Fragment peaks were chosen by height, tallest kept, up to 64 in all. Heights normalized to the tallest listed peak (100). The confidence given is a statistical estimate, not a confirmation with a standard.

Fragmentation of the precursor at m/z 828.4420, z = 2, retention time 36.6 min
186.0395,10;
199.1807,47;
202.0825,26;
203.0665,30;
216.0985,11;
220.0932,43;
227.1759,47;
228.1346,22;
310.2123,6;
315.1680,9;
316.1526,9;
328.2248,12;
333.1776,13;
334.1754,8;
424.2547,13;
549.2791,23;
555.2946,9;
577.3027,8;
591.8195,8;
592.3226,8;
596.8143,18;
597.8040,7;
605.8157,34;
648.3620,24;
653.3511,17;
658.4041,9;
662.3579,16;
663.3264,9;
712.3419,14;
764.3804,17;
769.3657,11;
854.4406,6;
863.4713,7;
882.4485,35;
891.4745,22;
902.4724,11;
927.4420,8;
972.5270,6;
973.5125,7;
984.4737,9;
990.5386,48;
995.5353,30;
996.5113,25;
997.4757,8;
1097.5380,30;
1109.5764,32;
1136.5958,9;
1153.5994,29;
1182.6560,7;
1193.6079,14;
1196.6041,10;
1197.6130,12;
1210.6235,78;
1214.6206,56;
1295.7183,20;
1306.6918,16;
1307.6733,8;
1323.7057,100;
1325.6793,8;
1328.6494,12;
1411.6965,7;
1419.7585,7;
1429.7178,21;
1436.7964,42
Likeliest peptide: ILTNPSQHVYGLINS (confident)
Modified residues: none
Mass error: +1.0 ppm
Explained intensity: 74%
Bonds covered: 10 of 14
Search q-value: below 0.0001
Taxon: Ferrimicrobium acidiphilum
Observed mass: 1654.869 Da
Peptide ends: one end was not made by the enzyme
Order taken from the database: P5-Q7, N14-S15
Interpreted peaks: b12 = 1323.71 | b11 = 1210.62 | y11 = 1214.62 | b9 = 990.54 | a2 = 199.18 | b2 = 227.18 | y2 = 220.09 | b13 = 1436.80 | b11²⁺ = 605.82 | y2-NH3 = 203.07 | b10 = 1153.60 | y2-H2O = 202.08 | PSQHV internal = 549.28 | IN internal = 228.13 | b8 = 891.47 | y13 = 1429.72 | a12 = 1295.72 | b11-H2O²⁺ = 596.81 | b12-H2O²⁺ = 653.35 | b12-NH3 = 1306.69 | b12²⁺ = 662.36 | PSQHVY internal = 712.34 | b11-NH3 = 1193.61 | y3 = 333.18 | b4-H2O = 424.25 | y11-H2O M+1 = 1197.61 | b3 = 328.22 | y12 = 1328.65 | TN internal = 216.10 | y8 = 902.47 | y11-H2O = 1196.60 | y3-NH3 = 316.15 | y3-H2O = 315.17 | b10²⁺ = 577.30 | YGL internal = 334.18 | b9-NH3 = 973.51 | y13-H2O = 1411.70 | b13-NH3 = 1419.76 | a8 = 863.47 | b3-H2O = 310.21 | b9-H2O = 972.53

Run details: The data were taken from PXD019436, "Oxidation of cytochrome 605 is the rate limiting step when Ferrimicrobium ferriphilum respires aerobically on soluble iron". Organism(s): Ferrimicrobium acidiphilum DSM 19497. The digest was prepared with trypsin. Acquisition: HCD on Orbitrap Fusion.